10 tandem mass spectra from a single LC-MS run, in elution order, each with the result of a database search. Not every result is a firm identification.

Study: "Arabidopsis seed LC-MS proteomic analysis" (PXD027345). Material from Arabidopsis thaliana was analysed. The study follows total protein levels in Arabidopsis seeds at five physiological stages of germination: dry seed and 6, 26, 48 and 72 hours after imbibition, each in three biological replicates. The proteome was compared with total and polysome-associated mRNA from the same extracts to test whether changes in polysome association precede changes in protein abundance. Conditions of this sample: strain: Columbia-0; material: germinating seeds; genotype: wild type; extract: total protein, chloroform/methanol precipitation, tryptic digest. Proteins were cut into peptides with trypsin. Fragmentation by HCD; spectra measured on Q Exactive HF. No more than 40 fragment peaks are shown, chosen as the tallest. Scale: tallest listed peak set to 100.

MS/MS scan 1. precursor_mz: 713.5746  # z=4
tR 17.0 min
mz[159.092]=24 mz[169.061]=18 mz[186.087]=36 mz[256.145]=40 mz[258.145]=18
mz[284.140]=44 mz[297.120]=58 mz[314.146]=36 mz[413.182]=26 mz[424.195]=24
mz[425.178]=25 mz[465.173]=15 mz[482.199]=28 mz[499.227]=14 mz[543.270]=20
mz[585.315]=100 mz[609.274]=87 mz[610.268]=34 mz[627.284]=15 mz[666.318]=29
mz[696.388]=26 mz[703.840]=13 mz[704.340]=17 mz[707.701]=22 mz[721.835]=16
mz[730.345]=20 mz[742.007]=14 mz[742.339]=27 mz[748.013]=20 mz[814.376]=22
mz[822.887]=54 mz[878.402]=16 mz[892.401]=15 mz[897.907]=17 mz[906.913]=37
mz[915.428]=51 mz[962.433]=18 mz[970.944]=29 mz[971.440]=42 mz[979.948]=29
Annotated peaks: 543.270 -> y4, 666.318 -> y11²⁺, 730.345 -> y12²⁺, 822.887 -> y14²⁺, 915.428 -> y16²⁺, 979.948 -> y17²⁺, 748.013 -> y19³⁺, 169.061 -> b2, 297.120 -> b3, 425.178 -> b4, 482.199 -> b5, 258.145 -> y2-NH3, 721.835 -> y12-NH3²⁺, 814.376 -> y14-NH3²⁺, 878.402 -> y15-NH3²⁺, 906.913 -> y16-NH3²⁺, 970.944 -> y17-H2O²⁺, 971.440 -> y17-NH3²⁺, 465.173 -> b5-NH3, 186.087 -> internal GQ, 256.145 -> internal PW-CO, 284.140 -> internal PW, 314.146 -> internal GQQ, 413.182 -> internal PWE, 159.092 -> Imm-W
Top hit: [-17.0265]-QGQQGQPWEGQGQQGQQGFRDMHQK
Conf.: 90%

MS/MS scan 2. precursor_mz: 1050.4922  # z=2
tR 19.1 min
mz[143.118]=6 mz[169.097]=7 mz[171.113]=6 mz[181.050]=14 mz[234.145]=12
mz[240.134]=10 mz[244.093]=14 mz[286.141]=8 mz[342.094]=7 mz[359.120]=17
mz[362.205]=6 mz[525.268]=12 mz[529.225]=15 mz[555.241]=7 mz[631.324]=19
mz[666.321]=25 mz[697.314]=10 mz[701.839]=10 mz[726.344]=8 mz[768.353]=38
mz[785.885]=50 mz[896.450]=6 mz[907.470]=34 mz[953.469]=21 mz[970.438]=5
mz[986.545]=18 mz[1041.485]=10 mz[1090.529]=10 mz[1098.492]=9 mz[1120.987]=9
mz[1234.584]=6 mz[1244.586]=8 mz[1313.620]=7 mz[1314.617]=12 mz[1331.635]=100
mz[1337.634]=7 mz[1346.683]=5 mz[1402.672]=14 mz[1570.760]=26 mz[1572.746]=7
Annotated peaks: none
Top hit: not identified

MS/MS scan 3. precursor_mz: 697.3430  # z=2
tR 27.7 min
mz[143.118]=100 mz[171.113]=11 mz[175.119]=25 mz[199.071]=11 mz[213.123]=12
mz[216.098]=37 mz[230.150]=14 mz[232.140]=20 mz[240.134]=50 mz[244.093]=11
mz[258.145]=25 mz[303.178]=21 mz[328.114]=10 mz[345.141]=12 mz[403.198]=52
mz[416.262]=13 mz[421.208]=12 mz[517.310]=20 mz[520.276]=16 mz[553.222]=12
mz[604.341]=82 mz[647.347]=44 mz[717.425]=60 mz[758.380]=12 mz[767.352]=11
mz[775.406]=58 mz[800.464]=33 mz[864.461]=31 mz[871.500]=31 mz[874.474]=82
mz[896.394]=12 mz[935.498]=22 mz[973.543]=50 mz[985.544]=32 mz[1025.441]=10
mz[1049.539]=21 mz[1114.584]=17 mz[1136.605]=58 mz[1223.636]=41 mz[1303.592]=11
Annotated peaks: 175.119 -> y1, 232.140 -> y2, 303.178 -> y3, 416.262 -> y4, 517.310 -> y5, 604.341 -> y6, 717.425 -> y7, 864.461 -> y8, 935.498 -> y9, 1049.539 -> y10, 216.098 -> b2, 345.141 -> b3, 800.464 -> y8-CH4SO, 871.500 -> y9-CH4SO, 985.544 -> y10-CH4SO, 1114.584 -> y11-CH4SO, 199.071 -> b2-NH3, 328.114 -> b3-NH3
Top hit: TNENAM[+15.9949]ISTLAGR
Conf.: 99%

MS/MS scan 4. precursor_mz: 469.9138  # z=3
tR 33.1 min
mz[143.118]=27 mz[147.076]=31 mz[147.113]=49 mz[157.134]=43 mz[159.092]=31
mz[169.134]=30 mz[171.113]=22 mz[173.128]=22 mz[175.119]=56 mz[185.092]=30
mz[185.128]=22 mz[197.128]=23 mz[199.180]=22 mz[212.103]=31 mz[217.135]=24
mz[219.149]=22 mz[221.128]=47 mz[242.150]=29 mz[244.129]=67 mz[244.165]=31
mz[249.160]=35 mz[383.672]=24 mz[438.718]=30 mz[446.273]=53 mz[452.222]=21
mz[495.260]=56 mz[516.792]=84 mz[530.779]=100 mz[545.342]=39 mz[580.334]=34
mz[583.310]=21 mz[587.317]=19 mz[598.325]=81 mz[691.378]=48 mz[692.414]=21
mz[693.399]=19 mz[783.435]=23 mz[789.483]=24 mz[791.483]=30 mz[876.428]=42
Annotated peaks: none
Top hit: unidentified

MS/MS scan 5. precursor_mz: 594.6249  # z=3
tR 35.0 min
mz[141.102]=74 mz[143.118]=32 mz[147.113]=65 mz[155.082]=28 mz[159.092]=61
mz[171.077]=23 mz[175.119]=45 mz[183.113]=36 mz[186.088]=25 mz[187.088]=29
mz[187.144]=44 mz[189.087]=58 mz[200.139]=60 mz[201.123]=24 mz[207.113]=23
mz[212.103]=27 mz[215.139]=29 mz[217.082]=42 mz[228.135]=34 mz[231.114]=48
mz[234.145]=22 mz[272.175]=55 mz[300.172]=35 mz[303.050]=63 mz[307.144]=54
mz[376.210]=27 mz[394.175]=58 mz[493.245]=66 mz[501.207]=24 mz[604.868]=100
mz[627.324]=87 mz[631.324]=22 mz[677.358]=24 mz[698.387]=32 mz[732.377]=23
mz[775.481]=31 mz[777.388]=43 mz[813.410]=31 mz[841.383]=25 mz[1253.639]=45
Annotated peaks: none
Top hit: no confident match

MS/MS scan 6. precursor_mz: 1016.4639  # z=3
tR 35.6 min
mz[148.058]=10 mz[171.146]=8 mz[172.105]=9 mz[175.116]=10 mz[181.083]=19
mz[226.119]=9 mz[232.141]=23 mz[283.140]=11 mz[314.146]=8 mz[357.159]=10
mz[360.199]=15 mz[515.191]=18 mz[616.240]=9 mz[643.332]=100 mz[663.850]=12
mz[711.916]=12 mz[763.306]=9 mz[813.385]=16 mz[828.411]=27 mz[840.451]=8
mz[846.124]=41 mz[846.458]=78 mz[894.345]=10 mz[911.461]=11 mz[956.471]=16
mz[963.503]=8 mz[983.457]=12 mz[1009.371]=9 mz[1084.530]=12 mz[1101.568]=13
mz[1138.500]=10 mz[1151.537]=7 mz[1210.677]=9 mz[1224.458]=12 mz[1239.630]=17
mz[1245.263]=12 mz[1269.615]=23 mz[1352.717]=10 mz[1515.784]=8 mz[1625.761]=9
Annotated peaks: 232.141 -> y2, 360.199 -> y3, 643.332 -> y5, 828.411 -> y7, 956.471 -> y8, 1084.530 -> y9, 1269.615 -> y11, 1625.761 -> y14, 813.385 -> y14²⁺, 171.146 -> a2, 283.140 -> internal GQP, 314.146 -> internal QGQ, 357.159 -> internal QPM, 515.191 -> internal PGC[+57.0215]AE, 616.240 -> internal PGC[+57.0215]AET
Top hit: VVPGC[+57.0215]AETFMDSQPMQGQQQGQPWQGR
Conf.: 90%
Likely also present: TNDNAYINTLSGQTSYLR (2+, m/z 1015.99): 911.461 -> y8, 1239.630 -> y11, 1352.717 -> y12, 1515.784 -> y13

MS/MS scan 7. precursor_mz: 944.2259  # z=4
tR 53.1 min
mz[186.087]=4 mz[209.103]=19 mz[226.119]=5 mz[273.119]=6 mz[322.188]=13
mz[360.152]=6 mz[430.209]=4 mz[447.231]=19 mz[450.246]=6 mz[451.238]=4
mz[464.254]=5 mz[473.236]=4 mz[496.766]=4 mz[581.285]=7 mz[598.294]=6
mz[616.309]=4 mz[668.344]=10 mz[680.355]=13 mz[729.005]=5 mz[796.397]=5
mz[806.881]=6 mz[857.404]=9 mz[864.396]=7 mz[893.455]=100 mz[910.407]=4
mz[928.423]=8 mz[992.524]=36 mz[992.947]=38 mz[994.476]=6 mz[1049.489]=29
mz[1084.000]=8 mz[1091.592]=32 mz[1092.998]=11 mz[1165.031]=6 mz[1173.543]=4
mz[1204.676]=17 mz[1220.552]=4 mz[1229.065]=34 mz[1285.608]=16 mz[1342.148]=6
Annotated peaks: none
Top hit: none found

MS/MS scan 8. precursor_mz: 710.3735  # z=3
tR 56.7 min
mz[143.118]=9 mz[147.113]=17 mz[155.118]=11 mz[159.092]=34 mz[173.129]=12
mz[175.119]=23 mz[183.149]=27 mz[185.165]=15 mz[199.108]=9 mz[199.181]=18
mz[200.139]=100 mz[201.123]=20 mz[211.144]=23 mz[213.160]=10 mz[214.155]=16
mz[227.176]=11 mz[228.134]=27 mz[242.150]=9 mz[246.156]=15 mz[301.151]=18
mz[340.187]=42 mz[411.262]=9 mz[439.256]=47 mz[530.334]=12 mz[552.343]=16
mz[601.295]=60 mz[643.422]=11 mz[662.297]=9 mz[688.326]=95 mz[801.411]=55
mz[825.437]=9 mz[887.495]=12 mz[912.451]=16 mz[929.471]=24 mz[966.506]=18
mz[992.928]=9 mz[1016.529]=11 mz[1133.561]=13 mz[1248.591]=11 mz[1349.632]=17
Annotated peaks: none
Top hit: unidentified

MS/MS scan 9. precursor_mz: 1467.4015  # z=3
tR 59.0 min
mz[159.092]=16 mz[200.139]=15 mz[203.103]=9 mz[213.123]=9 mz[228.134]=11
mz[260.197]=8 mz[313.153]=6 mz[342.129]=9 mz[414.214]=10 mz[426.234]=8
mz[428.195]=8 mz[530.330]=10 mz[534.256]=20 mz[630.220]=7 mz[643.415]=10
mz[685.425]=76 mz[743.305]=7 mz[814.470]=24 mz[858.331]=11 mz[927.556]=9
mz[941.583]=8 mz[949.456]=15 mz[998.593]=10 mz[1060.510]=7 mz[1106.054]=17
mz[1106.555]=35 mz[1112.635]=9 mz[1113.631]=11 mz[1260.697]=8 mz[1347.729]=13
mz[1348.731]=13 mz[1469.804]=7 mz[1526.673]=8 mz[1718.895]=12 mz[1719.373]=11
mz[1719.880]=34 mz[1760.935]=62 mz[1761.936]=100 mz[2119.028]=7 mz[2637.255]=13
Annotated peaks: none
Top hit: unassigned

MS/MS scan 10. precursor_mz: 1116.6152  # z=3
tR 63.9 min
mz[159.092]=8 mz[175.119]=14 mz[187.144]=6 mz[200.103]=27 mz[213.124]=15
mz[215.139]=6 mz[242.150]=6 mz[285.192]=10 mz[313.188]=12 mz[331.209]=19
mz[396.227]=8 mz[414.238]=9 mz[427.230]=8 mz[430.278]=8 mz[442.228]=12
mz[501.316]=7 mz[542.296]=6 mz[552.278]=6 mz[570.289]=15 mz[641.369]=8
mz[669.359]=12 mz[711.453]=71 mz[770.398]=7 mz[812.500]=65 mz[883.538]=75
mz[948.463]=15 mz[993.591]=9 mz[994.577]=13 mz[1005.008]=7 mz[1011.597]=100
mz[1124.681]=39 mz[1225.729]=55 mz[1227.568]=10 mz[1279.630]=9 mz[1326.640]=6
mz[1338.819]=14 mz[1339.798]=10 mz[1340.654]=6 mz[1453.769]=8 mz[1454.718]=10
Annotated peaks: none
Top hit: no confident match